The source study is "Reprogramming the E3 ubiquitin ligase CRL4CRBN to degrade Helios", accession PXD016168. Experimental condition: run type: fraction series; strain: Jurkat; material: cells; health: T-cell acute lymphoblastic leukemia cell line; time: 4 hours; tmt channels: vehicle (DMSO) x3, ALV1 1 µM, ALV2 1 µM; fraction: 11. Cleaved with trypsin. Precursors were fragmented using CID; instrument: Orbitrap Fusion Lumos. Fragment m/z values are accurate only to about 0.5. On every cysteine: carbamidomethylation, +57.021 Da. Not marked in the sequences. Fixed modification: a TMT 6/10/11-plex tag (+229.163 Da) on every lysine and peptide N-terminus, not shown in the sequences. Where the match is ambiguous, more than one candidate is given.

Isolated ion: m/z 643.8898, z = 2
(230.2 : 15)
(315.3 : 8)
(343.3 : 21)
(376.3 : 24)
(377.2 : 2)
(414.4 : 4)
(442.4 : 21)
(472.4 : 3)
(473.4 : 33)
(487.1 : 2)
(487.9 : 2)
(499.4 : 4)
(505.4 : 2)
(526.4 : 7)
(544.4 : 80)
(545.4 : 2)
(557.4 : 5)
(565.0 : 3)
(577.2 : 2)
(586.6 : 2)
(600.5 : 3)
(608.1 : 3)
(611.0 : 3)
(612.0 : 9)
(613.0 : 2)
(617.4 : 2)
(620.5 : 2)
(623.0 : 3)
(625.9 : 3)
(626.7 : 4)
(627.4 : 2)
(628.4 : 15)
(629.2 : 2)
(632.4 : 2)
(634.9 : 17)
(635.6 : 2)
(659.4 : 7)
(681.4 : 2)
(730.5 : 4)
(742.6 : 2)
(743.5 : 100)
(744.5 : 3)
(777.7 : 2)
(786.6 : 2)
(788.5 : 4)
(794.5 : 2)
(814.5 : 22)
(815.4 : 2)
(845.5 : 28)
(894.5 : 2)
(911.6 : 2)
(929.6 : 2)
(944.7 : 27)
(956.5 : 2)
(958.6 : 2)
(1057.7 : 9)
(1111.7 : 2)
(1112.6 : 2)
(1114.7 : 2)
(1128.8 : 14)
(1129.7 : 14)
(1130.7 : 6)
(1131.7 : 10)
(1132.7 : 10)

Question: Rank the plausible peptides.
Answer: LVGEDAPK, very high, 99%

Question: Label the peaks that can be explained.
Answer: 315.3 -> a1+, 343.3 -> b1+, 376.3 -> y1+, 377.2 -> y1+ 13C, 414.4 -> a2+, 442.4 -> b2+, 473.4 -> y2+, 499.4 -> b3+, 526.4 -> y3-H2O+, 544.4 -> y3+, 545.4 -> y3+ 13C, 600.5 -> a4+, 628.4 -> b4+, 629.2 -> b4+ 13C, 634.9 -> precursor-H2O++, 659.4 -> y4+, 743.5 -> b5+, 744.5 -> b5+ 13C, 786.6 -> a6+, 788.5 -> y5+, 814.5 -> b6+, 815.4 -> b6+ 13C, 845.5 -> y6+, 911.6 -> b7+, 944.7 -> y7+

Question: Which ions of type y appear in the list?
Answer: y1, y2, y3, y4, y5, y6 and y7.

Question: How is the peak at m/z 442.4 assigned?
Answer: m/z 442.4 = b2+; the first 2 residues (LV), charge 1+.

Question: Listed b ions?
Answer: b1, b2, b3, b4, b5, b6 and b7.

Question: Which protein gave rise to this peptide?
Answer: Chromodomain-helicase-DNA-binding protein 7 (CHD7, Q9P2D1), residues 2580 to 2587.